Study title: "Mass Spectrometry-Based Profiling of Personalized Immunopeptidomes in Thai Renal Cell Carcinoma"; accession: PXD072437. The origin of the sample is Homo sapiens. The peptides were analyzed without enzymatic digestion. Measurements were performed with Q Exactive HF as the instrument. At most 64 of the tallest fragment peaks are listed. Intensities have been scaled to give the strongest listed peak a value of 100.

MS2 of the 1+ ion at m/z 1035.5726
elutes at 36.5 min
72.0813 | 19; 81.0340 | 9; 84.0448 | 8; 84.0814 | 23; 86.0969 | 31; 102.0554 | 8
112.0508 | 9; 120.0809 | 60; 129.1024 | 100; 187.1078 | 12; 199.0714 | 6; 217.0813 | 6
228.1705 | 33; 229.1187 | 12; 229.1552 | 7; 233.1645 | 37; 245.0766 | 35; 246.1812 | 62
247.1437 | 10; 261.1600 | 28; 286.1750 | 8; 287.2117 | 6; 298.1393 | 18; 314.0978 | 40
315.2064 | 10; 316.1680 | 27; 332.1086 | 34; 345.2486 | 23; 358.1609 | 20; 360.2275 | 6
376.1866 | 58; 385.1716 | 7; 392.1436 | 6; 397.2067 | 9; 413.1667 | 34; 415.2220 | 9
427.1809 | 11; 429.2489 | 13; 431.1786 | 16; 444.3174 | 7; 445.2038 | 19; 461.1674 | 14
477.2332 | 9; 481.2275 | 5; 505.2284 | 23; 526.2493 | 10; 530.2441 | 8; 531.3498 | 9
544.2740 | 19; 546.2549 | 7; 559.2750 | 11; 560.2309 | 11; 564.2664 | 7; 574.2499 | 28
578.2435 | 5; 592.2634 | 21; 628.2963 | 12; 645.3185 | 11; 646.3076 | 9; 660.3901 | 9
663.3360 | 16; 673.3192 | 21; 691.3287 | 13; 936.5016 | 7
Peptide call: FLDESVVKV, probability 99%
PTMs: none | Molecular formula: C48H78N10O15 | Theoretical neutral mass: 1034.5648 Da | Intensity explained: 57% | Bond coverage: 6 of 8 | Source protein: Flavin-containing monooxygenase 1 (FMO1, Q01740) | Residues: 337-345
Annotation:
| m/z | ion |
|---|---|
| 246.1812 | y2 |
| 345.2486 | y3 |
| 444.3174 | y4 |
| 531.3498 | y5 |
| 660.3901 | y6 |
| 261.1600 | b2 |
| 376.1866 | b3 |
| 505.2284 | b4 |
| 592.2634 | b5 |
| 691.3287 | b6 |
| 228.1705 | y2-H2O |
| 574.2499 | b5-H2O |
| 673.3192 | b6-H2O |
| 233.1645 | a2 |
| 477.2332 | a4 |
| 564.2664 | a5 |
| 663.3360 | a6 |
| 286.1750 | internal SVV |
| 314.0978 | internal DES-H2O |
| 332.1086 | internal DES |
| 358.1609 | internal LDE |
| 431.1786 | internal DESV |
| 72.0813 | imm V |
| 84.0448 | imm E-H2O |
| 84.0814 | imm K-NH3 |
| 86.0969 | imm L/I |
| 102.0554 | imm E |
| 120.0809 | imm F |